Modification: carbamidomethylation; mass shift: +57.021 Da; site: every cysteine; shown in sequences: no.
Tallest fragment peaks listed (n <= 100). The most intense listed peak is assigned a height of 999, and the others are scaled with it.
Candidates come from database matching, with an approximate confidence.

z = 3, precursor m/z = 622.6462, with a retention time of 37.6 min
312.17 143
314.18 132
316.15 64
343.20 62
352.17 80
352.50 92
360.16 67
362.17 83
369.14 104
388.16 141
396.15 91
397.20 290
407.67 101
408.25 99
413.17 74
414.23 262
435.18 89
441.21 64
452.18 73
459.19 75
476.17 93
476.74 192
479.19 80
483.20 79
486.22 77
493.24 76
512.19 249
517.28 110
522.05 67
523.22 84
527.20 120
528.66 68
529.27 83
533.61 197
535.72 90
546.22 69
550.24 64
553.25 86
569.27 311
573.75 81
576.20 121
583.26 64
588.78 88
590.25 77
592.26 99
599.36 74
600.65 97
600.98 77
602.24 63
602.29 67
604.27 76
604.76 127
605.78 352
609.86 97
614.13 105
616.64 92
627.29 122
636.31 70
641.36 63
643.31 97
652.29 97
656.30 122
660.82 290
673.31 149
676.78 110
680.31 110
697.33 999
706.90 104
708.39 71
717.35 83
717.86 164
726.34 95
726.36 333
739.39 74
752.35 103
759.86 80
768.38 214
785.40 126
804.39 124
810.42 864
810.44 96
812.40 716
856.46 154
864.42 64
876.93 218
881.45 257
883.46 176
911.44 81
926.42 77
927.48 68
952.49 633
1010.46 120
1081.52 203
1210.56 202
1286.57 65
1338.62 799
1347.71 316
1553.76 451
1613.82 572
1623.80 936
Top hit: LEATLQEEAAIQQEHR
Match confidence: confident, 99%
Mods: none
Chemical formula: C78H128N24O29
Error: -6.0 ppm
Share of listed intensity explained: 53%
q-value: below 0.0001
From protein: Mitochondrial proton/calcium exchanger protein (LETM1, Q0VCA3)
Protein positions: 452-467
Taxon: Bos taurus
Precursor neutral mass: 1864.917 Da
Residues the ladder does not order: A3-T4, H15-R16
What each peak is: {"y_2": 312.17, "y_3": 441.21, "y_4": 569.27, "y_5": 697.33, "y_6": 810.42, "y_7": 881.45, "y_8": 952.49, "y_8++": 476.74, "y_9": 1081.52, "y_10": 1210.56, "y_10++": 605.78, "y_11": 1338.62, "y_12++": 726.36, "y_14": 1623.80, "y_14++": 812.40, "y_15++": 876.93, "b_7": 785.40, "y_5-NH3": 680.31, "y_7-NH3": 864.42, "y_11-H2O++": 660.82, "y_12-H2O++": 717.35, "y_12-NH3++": 717.86, "b_4-H2O": 397.20, "b_7-NH3": 768.38, "precursor-H2O+++": 616.64, "internal TLQ": 343.20, "internal ATLQ": 414.23, "internal QQEH": 523.22}

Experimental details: The sample was taken from Bos taurus. Recorded for this sample: strain: Holstein (donor dams); material: pooled embryos; setting: developed in vivo; time: blastocyst. Digested with trypsin. Acquisition was done on timsTOF Pro.